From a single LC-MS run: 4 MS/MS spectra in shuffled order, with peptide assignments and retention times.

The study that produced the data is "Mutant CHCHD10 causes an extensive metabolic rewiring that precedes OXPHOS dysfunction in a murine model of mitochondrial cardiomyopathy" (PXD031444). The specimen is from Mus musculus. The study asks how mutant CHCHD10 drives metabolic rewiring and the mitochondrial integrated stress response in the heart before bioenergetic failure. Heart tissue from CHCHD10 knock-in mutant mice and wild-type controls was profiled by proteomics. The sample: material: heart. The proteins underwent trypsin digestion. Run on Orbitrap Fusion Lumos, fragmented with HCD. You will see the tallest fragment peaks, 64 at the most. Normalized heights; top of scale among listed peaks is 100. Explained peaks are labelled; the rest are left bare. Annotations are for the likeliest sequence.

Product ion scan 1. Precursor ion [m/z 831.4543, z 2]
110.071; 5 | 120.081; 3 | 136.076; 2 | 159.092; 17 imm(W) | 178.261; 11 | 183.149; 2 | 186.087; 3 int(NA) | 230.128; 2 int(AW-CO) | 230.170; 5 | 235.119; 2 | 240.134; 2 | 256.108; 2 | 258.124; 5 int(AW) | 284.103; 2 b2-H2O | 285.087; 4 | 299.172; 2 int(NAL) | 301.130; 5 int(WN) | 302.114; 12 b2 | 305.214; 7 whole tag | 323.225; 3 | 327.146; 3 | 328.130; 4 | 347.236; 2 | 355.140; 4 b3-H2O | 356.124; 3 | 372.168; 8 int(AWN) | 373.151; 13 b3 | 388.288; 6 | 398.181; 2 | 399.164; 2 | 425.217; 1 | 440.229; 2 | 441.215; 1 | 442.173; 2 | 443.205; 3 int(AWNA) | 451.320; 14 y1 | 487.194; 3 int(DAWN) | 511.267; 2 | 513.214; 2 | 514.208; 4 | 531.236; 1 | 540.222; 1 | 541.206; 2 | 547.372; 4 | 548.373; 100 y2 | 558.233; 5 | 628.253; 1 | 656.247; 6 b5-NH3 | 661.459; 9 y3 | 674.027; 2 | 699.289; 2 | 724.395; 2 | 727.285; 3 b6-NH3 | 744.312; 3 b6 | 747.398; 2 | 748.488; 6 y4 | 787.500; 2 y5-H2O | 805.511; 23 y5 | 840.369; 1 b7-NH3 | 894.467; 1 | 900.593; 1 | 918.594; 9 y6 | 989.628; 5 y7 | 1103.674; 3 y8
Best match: WDAWNALGSLPK(tmtpro), probability 99%
Retention time: 87.5 min

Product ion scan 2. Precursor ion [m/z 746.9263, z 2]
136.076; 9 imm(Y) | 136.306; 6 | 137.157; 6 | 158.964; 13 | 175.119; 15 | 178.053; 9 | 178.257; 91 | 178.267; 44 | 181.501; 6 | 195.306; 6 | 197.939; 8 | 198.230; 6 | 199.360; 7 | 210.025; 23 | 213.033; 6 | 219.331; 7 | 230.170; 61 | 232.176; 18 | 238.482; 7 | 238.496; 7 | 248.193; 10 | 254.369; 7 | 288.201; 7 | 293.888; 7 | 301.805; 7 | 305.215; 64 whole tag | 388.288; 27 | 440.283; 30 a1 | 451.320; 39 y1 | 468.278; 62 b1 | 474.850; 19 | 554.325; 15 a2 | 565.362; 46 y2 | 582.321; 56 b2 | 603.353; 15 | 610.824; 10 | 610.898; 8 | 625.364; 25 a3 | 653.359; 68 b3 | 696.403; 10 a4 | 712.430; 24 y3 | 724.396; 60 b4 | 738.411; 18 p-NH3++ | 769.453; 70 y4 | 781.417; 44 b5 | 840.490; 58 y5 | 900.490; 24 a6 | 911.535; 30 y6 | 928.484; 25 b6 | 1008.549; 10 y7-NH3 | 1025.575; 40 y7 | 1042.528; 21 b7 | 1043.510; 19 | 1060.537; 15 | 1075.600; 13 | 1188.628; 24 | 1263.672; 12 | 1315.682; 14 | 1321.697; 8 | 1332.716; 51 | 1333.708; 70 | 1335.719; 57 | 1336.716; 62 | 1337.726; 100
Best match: (tmtpro)-YNAAGFNK(tmtpro), probability 99%
Retention time: 42.2 min

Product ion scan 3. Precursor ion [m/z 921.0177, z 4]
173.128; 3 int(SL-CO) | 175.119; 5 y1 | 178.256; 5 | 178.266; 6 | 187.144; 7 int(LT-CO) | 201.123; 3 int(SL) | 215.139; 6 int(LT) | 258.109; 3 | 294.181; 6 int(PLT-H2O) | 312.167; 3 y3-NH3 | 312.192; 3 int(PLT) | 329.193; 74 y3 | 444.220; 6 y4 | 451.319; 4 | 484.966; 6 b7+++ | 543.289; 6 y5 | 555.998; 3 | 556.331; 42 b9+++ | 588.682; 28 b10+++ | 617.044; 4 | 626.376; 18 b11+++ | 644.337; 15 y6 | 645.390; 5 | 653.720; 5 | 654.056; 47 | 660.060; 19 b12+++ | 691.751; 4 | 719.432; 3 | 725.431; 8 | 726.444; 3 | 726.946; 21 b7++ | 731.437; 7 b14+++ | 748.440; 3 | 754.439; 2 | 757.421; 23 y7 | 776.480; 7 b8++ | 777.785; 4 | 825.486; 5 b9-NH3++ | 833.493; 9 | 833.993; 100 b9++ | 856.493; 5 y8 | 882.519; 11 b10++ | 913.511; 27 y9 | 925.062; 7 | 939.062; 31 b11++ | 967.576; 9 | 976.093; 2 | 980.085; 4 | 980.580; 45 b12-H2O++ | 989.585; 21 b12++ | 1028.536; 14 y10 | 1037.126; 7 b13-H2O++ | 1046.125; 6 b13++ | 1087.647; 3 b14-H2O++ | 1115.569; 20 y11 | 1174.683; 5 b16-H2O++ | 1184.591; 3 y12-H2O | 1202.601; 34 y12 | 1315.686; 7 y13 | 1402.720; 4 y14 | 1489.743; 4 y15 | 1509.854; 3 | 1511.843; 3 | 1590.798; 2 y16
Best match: (tmtpro)-K(tmtpro)YRIPADVDPLTITSSLSSDGVLTVN(deam)GPR, probability 99%
Retention time: 92.1 min

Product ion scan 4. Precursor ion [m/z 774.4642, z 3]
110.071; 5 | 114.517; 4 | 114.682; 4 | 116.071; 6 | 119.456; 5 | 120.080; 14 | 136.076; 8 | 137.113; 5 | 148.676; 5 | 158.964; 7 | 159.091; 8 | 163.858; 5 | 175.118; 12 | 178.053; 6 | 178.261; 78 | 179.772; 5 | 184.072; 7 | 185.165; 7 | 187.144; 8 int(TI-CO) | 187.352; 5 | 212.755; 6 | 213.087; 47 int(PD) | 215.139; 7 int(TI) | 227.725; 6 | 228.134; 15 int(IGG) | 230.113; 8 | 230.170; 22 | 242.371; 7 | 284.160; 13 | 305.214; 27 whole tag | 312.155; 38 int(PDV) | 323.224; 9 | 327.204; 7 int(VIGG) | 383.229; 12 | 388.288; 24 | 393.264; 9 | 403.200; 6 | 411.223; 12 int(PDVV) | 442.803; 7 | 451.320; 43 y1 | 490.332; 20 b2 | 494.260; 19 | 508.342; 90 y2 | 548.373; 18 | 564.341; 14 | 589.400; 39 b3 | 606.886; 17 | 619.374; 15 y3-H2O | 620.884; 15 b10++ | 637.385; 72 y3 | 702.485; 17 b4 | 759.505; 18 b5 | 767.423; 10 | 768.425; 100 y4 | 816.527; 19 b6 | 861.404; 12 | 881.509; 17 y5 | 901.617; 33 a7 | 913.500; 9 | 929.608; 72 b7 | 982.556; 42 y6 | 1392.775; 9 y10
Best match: GK(tmtpro)VIGGLPDVVTIMEGK(tmtpro), probability 99%
Retention time: 91.2 min